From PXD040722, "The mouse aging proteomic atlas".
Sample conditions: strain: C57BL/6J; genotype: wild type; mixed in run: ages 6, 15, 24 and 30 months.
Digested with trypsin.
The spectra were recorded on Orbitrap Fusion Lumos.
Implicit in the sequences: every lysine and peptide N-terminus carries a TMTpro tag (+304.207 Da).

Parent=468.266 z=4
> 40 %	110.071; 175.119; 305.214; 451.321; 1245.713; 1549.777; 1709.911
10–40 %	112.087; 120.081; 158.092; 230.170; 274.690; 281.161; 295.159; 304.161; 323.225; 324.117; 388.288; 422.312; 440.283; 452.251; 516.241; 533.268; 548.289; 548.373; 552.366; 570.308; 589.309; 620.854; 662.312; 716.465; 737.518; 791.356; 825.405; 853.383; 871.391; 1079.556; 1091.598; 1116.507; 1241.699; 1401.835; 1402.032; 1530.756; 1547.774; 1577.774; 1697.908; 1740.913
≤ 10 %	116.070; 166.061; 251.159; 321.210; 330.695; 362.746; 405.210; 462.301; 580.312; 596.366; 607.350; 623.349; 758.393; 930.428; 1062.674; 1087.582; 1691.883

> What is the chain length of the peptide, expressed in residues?
Number of residues: 9.

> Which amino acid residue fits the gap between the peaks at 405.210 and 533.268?
Difference 128.058, in line with glutamine (Q) (residue mass 128.059).

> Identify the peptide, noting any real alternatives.
#1 KWREEQTER	high

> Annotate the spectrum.
175.119 (y_1), 305.214 (whole tag), 791.356 (y_6), 737.518 (b_1), 1116.507 (y_8-NH3), 533.268 (y_4), 662.312 (y_5), 158.092 (y_1-NH3), 112.087 (immonium R-NH3), 304.161 (y_2), 516.241 (y_4-NH3), 462.301 (b_2²⁺), 930.428 (y_7-NH3), 1062.674 (b_3-NH3), 596.366 (b_4-NH3²⁺), 405.210 (y_3)

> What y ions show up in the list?
y1, y2, y3, y4, y5 and y6.

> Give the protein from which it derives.
Clathrin light chain A (Clta, O08585), residues 111 to 119.

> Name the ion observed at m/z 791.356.
It is y_6 at m/z 791.356: the last 6 residues (EEQTER), charge 1+.